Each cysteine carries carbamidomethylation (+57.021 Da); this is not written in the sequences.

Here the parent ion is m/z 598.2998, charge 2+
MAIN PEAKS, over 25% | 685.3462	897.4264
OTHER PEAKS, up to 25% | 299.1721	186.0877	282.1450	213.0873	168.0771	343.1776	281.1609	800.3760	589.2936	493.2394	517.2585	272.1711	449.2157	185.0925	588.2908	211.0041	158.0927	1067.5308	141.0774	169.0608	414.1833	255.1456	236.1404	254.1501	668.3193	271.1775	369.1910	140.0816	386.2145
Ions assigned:
272.17,y2
386.21,y3
517.26,y4
588.29,y5
685.35,y6
343.18,y6++
800.38,y7
897.43,y8
449.22,y8++
1067.53,y10
186.09,b2
299.17,b3
255.15,y2-NH3
369.19,y3-NH3
668.32,y6-NH3
168.08,b2-H2O
169.06,b2-NH3
281.16,b3-H2O
282.15,b3-NH3
493.24,b5-H2O
158.09,a2
271.18,a3
589.29,precursor-H2O++
185.09,internal PD-CO
213.09,internal PD
414.18,internal PAMN
Possible identities:
1. QGLPDPAMNPR (0.99)
Molecular formula: C50H82N16O16S | Calculated mass: 1194.5815 Da | Explained intensity: 96% | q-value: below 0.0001 | Protein match: Probable transcriptional regulatory protein BruAb1_1702 (BruAb1_1702, Q57BG3) | Location: 38-48

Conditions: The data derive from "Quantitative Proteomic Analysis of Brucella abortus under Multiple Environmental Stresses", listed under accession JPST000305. The sample originates from Brucella abortus. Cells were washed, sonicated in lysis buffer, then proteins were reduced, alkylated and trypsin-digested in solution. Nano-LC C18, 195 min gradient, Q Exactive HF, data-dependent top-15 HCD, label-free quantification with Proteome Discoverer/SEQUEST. Sample details: strain: 104-M; material: cells. The protease used was trypsin.